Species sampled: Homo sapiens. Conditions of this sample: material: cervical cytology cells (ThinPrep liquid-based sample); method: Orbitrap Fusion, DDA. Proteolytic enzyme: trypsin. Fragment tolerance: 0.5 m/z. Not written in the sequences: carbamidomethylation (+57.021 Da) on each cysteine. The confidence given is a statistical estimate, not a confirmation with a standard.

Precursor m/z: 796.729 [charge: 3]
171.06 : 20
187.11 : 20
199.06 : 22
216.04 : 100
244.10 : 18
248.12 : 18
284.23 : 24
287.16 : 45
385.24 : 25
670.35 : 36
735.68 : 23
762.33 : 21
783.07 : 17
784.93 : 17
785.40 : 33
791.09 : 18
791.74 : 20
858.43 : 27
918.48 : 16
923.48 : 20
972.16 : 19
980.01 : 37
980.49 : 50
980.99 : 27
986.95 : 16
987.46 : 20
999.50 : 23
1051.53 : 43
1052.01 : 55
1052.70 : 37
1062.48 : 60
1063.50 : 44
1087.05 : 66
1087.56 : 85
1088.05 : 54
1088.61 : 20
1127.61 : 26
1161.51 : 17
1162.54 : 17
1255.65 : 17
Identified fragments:
248.12,y2+ +TK
670.35,y6+
785.40,y7+ +D
999.50,y9+ +DV
1127.61,y10+ +K
1255.65,y11+ +K
735.68,y13++ +TI
784.93,y14++ +V
858.43,y15++ +F
980.49,y17++ +NE
1052.01,y18++ +E(+14.02)
1087.05,y19++ +A
216.04,b2+ +TN
287.16,b3+ +A
199.06,b2-NH3+
791.09,precursor-H2O+++
Top candidate: TNAE(+14.02)NEFVTIKKDVDGAYMTK [about even]; alternatively TNAENE(+14.02)FVTIKKDVDGAYMTK [less likely]
The doubt is over which residue is modified.
Taxon: Homo sapiens
Measured neutral mass: 2387.165 Da